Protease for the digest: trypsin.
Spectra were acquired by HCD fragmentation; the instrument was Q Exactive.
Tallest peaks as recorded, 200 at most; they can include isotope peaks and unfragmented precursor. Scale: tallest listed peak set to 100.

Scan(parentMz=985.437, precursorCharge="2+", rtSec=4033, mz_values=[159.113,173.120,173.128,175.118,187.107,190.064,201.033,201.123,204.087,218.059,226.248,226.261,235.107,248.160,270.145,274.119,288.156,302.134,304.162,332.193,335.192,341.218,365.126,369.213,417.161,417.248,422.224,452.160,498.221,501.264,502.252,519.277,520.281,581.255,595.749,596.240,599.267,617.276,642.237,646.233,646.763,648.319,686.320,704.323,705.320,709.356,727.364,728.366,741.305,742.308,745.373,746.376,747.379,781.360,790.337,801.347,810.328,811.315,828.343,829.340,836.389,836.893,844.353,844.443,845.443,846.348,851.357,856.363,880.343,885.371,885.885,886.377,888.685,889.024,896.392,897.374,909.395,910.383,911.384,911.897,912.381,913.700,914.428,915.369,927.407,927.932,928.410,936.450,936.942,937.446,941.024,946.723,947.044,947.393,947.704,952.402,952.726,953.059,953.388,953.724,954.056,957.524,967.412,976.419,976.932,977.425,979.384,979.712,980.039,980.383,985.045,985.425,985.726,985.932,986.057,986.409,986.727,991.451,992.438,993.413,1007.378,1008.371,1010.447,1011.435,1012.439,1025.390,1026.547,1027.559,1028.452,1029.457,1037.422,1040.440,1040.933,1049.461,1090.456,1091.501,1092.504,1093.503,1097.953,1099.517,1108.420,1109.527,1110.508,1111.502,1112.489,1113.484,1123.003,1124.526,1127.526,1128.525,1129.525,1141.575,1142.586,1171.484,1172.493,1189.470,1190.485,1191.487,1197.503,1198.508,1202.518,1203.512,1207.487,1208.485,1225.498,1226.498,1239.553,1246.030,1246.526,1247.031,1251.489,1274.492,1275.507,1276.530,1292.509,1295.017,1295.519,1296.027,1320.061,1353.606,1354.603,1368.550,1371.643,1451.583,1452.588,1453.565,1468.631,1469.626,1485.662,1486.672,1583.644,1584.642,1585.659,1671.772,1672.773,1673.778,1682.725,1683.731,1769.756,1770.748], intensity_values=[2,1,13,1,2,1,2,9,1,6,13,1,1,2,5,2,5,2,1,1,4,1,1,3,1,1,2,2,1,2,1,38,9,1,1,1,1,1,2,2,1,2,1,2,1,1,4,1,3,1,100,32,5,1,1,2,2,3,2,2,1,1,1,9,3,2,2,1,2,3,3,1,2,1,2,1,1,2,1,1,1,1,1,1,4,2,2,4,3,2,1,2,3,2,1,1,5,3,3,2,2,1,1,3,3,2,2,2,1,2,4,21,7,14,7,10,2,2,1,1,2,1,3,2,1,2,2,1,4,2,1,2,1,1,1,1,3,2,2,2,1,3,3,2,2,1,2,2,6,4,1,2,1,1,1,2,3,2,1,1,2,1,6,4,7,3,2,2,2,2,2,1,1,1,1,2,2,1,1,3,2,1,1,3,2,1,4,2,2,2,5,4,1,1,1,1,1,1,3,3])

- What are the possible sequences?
  TVSVDDNDS[Phospho]LVPEPSSTK (confidence 99%)

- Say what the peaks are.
  248.16 y2 | 335.19 y3 | 422.22 y4 | 519.28 y5 | 648.32 y6 | 745.37 y7 | 844.44 y8 | 957.52 y9 | 1124.53 y10 | 1239.55 y11 | 1353.61 y12 | 1468.63 y13 | 1583.64 y14 | 1682.73 y15 | 1769.76 y16 | 885.37 y16(2+) | 201.12 b2 | 288.16 b3 | 502.25 b5 | 617.28 b6 | 846.35 b8 | 1225.50 b11 | 1451.58 b13 | 501.26 y5-H2O | 727.36 y7-H2O | 1026.55 y10-H3PO4 | 1141.58 y11-H3PO4 | 1485.66 y14-H3PO4 | 1671.77 y16-H3PO4 | 836.39 y16-H3PO4(2+) | 270.15 b3-H2O | 369.21 b4-H2O | 599.27 b6-H2O | 828.34 b8-H2O | 915.37 b9-H3PO4 | 1028.45 b10-H3PO4 | 1108.42 b10-H2O | 1127.53 b11-H3PO4 | 1207.49 b11-H2O | 173.13 a2 | 1197.50 a11 | 936.45 parent-H3PO4(2+) | 976.42 parent-H2O(2+) | 159.11 internal VS-CO | 187.11 internal VS | 302.13 internal SVD | 417.16 internal SVDD | 498.22 internal PEPSS | 520.28 y5 isotope | 728.37 y7-H2O isotope | 746.38 y7 isotope | 747.38 y7 2nd isotope | 829.34 b8-H2O isotope | 836.89 y16-H3PO4(2+) isotope | 845.44 y8 isotope | 1027.56 y10-H3PO4 isotope | 1029.46 b10-H3PO4 isotope | 1128.53 b11-H3PO4 isotope | 1129.53 b11-H3PO4 2nd isotope | 1142.59 y11-H3PO4 isotope | 1198.51 a11 isotope | 1208.49 b11-H2O isotope | 1226.50 b11 isotope | 1354.60 y12 isotope | 1452.59 b13 isotope | 1469.63 y13 isotope | 1486.67 y14-H3PO4 isotope | 1584.64 y14 isotope | 1585.66 y14 2nd isotope | 1672.77 y16-H3PO4 isotope | 1673.78 y16-H3PO4 2nd isotope | 1683.73 y15 isotope | 1770.75 y16 isotope

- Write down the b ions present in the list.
  b2, b3, b5, b6, b8, b11 and b13.

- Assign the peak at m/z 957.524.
  Peak at m/z 957.524, assigned y9: the last 9 residues (LVPEPSSTK), charge 1+.

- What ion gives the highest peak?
  That peak, m/z 745.373, is y7: the last 7 residues (PEPSSTK), charge 1+.

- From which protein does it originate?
  WPP domain-interacting tail-anchored protein 1 (WIT1, Q8L7E5), residues 10 to 27 (shared; other genes: 3).